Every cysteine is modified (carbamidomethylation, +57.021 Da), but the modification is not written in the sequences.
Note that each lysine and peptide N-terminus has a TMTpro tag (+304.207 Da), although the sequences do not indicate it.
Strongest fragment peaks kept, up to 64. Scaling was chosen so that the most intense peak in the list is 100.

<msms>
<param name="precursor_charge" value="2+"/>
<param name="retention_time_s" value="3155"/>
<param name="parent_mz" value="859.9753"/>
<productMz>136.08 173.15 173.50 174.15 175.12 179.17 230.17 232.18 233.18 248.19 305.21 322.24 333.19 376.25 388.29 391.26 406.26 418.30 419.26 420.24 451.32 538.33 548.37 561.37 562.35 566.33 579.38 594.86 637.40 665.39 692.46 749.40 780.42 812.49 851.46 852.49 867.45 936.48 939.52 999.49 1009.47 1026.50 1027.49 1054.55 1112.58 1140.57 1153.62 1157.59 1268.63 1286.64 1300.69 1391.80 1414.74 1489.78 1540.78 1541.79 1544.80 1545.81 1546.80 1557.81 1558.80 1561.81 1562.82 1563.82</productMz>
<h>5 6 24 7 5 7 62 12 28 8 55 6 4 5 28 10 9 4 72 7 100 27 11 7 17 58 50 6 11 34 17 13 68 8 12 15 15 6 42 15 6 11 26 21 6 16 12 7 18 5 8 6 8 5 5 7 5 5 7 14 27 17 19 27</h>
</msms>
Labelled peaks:
y1	451.32
y2	579.38
y3	692.46
y4	852.49
y5	939.52
y6	1054.55
y7	1153.62
y8	1300.69
b1	419.26
b2	566.33
b3	665.39
b4	780.42
b5	867.45
b6	1027.49
b7	1140.57
b8	1268.63
y2-18	561.37
y2-17	562.35
b6-18	1009.47
a1	391.26
a2	538.33
a3	637.40
a6	999.49
a7	1112.58
p-17^2	851.46
whole tag	305.21
Sequence: NFVDSCLQK, 99%
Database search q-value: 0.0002

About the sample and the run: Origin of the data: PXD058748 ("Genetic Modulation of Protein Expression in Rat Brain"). In terms of species, the sample is from Rattus norvegicus. Protease: trypsin. Run on Orbitrap Fusion, fragmented with HCD.